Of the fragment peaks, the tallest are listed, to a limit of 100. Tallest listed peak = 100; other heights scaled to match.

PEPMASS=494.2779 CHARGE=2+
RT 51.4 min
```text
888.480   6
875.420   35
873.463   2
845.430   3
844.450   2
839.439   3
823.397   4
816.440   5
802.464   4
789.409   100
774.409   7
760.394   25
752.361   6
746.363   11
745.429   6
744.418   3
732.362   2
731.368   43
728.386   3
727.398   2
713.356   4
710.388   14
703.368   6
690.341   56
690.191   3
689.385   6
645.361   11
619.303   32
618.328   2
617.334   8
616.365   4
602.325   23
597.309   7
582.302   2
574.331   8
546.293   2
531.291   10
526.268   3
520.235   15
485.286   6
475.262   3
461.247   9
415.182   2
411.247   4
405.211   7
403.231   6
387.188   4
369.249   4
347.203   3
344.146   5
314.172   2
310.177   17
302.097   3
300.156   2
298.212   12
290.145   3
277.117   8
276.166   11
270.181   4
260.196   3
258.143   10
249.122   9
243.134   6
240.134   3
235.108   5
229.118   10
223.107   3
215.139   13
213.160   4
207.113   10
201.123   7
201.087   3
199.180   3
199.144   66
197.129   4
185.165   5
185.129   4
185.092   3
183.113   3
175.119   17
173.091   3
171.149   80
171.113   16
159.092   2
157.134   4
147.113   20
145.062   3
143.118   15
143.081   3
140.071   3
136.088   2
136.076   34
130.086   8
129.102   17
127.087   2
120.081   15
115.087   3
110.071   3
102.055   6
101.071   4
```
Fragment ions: 102.055 is imm(E); 171.149 is a2; 175.119 is y1; 199.144 is b2; 270.181 is VVA internal; 276.166 is y2; 298.212 is b3; 344.146 is VDE internal; 369.249 is b4; 405.211 is y3; 415.182 is AVDE internal; 520.235 is y4; 619.303 is y5; 690.341 is y6; 789.409 is y7; 888.480 is y8
Proposed peptides:
* VVVAVDETR (99%)
Modified residues: none
Chemical formula: C42H74N12O15
Intensity explained: 41%
Cleavages seen: 8 of 8
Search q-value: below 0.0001
Source protein: 3-deoxy-manno-octulosonate cytidylyltransferase (kdsB, Q1MN23)
Taxon: Rhizobium johnstonii
Measured neutral mass: 986.541 Da
Order taken from the database: none
Probable co-eluting peptide: SGIEAQLDR, charge 2, m/z 494.76; its peaks: 145.062 is b2; 258.143 is b3; 290.145 is y2; 387.188 is b4; 403.231 is y3; 531.291 is y4; 602.325 is y5; 731.368 is y6; 844.450 is y7

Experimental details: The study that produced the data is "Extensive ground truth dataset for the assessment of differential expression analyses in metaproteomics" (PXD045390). Enzyme used for proteolysis: trypsin. Acquired on Orbitrap Exploris 480 with HCD.